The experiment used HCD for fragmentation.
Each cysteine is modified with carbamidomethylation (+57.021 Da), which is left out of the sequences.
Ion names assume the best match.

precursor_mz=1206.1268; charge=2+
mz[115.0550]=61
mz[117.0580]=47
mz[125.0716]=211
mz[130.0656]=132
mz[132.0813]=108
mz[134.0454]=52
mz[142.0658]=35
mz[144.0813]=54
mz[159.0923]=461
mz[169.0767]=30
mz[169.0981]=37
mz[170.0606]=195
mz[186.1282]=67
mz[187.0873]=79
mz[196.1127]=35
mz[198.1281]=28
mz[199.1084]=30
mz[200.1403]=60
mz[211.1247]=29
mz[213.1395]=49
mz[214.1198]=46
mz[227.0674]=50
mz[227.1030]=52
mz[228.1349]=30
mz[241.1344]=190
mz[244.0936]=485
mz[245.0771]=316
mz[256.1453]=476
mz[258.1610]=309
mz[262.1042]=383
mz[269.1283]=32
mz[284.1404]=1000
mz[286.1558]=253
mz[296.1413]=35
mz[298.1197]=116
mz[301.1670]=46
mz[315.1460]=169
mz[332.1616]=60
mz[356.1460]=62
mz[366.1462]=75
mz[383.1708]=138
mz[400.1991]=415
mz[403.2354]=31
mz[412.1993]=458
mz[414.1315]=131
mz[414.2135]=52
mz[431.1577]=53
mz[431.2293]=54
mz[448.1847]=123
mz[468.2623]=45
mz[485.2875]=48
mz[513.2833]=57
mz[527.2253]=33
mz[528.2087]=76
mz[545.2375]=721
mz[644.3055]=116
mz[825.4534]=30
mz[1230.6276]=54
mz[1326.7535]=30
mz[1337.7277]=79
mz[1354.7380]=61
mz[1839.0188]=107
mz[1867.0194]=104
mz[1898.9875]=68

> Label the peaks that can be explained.
y1 +D 134.0454, y2 +Q 262.1042, y3 +W 448.1847, y4 +P 545.2375, y5 +V 644.3055, y10 1230.6276, y16 1898.9875, b2 +WV 286.1558, b3 +N 400.1991, b4 +L 513.2833, b11 1337.7277, b16 1867.0194, y2-18 244.0936, y2-17 245.0771, y3-17 431.1577, y4-18 527.2253, y4-17 528.2087, b3-17 383.1708, a2 258.1610, a4 485.2875, a16 1839.0188, int(PA) 169.0981, int(PE-28) 199.1084, int(NL-28) 200.1403, int(VN) 214.1198, int(PE) 227.1030, int(NL) 228.1349, int(PW-28) 256.1453, int(PW) 284.1404, int(WQ) 315.1460, int(PAY) 332.1616, int(PEE) 356.1460, int(PWQ) 412.1993, int(PAYV) 431.2293, immonium W 159.0923

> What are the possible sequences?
{"WVNLPEESLLRPAYVVPWQD": 0.99}

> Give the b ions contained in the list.
b2, b3, b4, b11 and b16.

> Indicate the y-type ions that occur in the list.
y1, y2, y3, y4, y5, y10 and y16.

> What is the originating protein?
Beta-1,4-glucuronyltransferase 1 (B4GAT1, O43505), residues 304 to 323.

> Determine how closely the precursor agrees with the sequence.
The theoretical value, m/z 1206.1233, yields a relative error of +2.9 ppm.